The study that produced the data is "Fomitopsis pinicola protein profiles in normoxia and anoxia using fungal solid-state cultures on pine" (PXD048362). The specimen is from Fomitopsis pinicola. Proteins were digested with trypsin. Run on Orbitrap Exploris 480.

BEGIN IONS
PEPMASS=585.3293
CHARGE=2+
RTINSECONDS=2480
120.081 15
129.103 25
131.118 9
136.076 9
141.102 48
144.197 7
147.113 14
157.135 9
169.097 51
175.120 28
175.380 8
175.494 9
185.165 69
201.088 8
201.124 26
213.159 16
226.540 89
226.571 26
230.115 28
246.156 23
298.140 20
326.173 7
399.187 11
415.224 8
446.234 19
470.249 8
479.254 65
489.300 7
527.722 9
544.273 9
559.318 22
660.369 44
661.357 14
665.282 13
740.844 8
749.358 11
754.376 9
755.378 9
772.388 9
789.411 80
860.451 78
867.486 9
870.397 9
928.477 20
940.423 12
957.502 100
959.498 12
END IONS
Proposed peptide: IVPAETLAEAR - near certain
Bond coverage: 8 of 10
From protein: Peptidase M20 dimerisation domain-containing protein (FOMPIDRAFT_1029237, S8EDK5)
Neutral mass: 1168.644 Da
Order taken from the database: I1-V2, A8-E9
Explained peaks: 957.502 -> y9+, 789.411 -> y7+, 860.451 -> y8+, 185.165 -> a2+, 479.254 -> y9++, 169.097 -> internal-PA, 141.102 -> internal-PA-CO, 660.369 -> y6+, 175.120 -> y1+, 246.156 -> y2+, 559.318 -> y5+, 298.140 -> internal-PAE, 446.234 -> y4+, 213.159 -> b2+, 399.187 -> internal-PAET, 772.388 -> y7-NH3+, 201.088 -> internal-AE, 470.249 -> y9-H2O++